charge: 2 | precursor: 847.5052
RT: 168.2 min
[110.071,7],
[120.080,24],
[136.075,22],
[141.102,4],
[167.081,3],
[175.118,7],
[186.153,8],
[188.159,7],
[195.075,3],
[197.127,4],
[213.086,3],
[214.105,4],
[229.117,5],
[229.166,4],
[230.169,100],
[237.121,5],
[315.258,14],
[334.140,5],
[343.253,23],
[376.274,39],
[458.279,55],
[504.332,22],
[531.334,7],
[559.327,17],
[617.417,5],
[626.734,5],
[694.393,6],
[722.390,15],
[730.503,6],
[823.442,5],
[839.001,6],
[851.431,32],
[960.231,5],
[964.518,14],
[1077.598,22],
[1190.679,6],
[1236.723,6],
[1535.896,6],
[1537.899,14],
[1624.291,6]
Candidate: [TMT6plex]-LDTYEILIQK[TMT6plex] 99%
Mods: a TMT 6/10/11-plex tag on the N-terminus and a TMT 6/10/11-plex tag on K10 | Elemental formula: C73[13C]8H134N14[15N]2O22 | Precursor mass error: -6.4 ppm | Share of listed intensity explained: 75% | Backbone bonds with an ion: 9 of 9 | Protein match: Transferrin receptor protein 1 (Tfrc, Q99376) | Protein positions: 571-580 | Observed mass: 1692.996 Da
Annotated peaks:
230.169: cleaved tag
458.279: b2
376.274: y1
851.431: b5
343.253: b1
1077.598: b7
504.332: y2
136.075: imm. Y
559.327: b3
722.390: b4
315.258: a1
964.518: b6
531.334: a3
1190.679: b8
730.503: y4
839.001: prec-NH3(2+)
694.393: a4
617.417: y3

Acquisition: The study's record names Mus musculus and Rattus norvegicus. Digestion: trypsin. Instrument | Q Exactive HF.